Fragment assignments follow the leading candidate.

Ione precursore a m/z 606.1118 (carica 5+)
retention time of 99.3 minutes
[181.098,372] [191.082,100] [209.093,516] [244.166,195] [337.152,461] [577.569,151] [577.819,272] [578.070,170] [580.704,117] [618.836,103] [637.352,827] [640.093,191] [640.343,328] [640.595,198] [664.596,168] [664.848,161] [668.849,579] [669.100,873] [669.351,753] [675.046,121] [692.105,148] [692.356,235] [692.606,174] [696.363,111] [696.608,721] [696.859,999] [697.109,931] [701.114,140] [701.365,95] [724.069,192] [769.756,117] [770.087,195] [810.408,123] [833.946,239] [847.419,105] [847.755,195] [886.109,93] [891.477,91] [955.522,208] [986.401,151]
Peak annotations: 244.166: y_2; 955.522: y_15(2+); 637.352: y_15(3+); 675.046: y_16(3+); 724.069: y_17(3+); 769.756: y_18(3+); 209.093: b_2-18; 337.152: b_3-18; 986.401: b_8-18; 770.087: y_18(3+) iso1
Candidates, best first:
1. EPQDSYHFLPFSLPHRRPHFFFPK [0.90]
Modified residues: none
Elemental formula: C147H200N38O33
Calculated mass: 3025.5140 Da
Precursor mass error: +2.8 ppm
Bonds covered: 5 of 23
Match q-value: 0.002
Species: Macaca mulatta
Observed mass: 3025.523 Da
Residues the ladder does not order: E1-Y6, P10-F22, P23-K24

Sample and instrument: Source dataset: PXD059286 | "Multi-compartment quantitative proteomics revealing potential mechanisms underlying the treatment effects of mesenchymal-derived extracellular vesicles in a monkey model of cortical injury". Source species: Macaca mulatta. Sample details: material: depleted plasma; health: cortical injury of primary motor cortex; time: 14 days after injury (before second infusion). The peptides come from proteins digested with trypsin. Instrument: Orbitrap Fusion Lumos, HCD.